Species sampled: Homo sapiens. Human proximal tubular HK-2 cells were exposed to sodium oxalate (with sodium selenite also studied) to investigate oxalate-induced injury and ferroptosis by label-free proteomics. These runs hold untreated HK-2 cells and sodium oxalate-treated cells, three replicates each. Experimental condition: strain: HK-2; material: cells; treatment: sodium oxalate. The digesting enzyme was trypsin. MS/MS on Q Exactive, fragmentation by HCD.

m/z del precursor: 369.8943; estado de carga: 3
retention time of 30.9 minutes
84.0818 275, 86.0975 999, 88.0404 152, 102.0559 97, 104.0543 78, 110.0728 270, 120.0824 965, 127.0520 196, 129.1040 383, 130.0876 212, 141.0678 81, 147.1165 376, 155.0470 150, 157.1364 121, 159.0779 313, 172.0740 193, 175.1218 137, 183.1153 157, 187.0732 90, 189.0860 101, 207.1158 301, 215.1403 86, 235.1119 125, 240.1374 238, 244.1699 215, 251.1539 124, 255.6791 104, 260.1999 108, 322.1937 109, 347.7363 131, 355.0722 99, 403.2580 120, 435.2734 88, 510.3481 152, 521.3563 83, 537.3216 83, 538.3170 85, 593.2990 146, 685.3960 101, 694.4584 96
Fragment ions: [(86.0975, "L/I immonium"), (129.1040, "y1-H2O"), (147.1165, "y1"), (84.0818, "K-NH3 immonium"), (110.0728, "H immonium"), (130.0876, "y1-NH3"), (172.0740, "b2"), (510.3481, "y4"), (155.0470, "b2-NH3"), (347.7363, "y6^2"), (403.2580, "y7-H2O^2"), (322.1937, "int(AIH)"), (260.1999, "y2"), (255.6791, "y4^2"), (102.0559, "E immonium"), (694.4584, "y6"), (435.2734, "int(AIHI)")]
Putative peptide: GNLEAIHIIK - fairly high, 85%
Modifications: none
Theoretical neutral mass: 1106.6448 Da
Cleavages seen: 5 of 9
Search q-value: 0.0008
Source protein: T-complex protein 1 subunit beta (CCT2, P78371)
Taxon: Homo sapiens
Residues whose order the peaks leave open: G1-N2, L3-E4, A5-I6, H7-I8